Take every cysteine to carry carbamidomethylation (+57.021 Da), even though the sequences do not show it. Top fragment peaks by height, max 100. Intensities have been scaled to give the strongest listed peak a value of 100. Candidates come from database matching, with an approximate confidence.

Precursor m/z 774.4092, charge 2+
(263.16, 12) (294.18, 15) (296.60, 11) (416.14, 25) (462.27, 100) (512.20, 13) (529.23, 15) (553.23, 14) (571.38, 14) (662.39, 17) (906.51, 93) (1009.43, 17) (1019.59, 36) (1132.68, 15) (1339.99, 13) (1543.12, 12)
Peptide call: DNGEILPFSIPAFK
Est. probability: 0.90
Formula: C73H110N16O21; Calculated mass: 1546.8031 Da; Precursor mass error: +0.5 ppm; Intensity explained: 78%; Bonds covered: 6 of 13; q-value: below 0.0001; Source protein: V-type proton ATPase subunit C (CTHT_0059350, G0SEQ7); Stretches of unproven order: D1-E4, P7-F8, S9-I10, P11-A12, F13-K14
Assignments: y2 (294.18), b4 (416.14), y4 (462.27), b5-NH3 (512.20), b5 (529.23), y6 (662.39), y8 (906.51), y9 (1019.59), y10 (1132.68)

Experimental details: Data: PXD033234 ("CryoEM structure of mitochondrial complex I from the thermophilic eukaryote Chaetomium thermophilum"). Source species: Thermochaetoides thermophila. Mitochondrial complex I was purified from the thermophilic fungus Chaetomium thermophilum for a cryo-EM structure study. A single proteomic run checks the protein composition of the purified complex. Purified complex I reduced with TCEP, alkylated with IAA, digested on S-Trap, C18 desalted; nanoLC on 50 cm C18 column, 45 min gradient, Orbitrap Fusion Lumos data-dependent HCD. The sample: material: purified mitochondrial complex I. Enzyme used for proteolysis: trypsin. MS/MS on Orbitrap Fusion Lumos, fragmentation by HCD.